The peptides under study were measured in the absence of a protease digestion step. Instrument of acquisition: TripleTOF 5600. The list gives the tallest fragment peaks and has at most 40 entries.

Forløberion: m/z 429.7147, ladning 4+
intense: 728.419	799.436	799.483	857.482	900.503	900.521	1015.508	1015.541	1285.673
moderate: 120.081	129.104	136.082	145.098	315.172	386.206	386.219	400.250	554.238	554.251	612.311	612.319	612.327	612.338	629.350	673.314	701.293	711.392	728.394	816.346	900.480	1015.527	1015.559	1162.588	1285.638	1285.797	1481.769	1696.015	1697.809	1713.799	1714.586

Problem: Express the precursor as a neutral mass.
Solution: It comes to 1714.830 Da, via (m/z − 1.00728) × 4.

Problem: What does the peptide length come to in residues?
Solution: Residue count: 15.

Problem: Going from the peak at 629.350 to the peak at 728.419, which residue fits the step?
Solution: The spacing of 99.069 matches valine (V), whose residue mass is 99.068.

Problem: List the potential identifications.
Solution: SM[+15.9949]RYFDTAVSRPGRG [99%]

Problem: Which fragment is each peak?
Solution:
120.08,imm(F)
315.17,y6++
386.22,y4+
554.24,b4+
612.32,y6-NH3+
629.35,y6+
711.39,y7-NH3+
728.42,y7+
816.35,b6+
900.50,y9+
1015.53,y10+
1162.59,y11+
1481.77,y13+

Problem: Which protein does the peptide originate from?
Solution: HLA class I histocompatibility antigen, C alpha chain (HLA-C, P10321), residues 28 to 42.

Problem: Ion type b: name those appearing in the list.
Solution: b4 and b6.

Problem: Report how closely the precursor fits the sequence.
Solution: With a calculated m/z of 429.7125, the error comes to +5.1 ppm.

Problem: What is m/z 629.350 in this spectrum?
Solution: m/z 629.350 is assigned as y6+, that is, the last 6 residues (SRPGRG), charge 1+.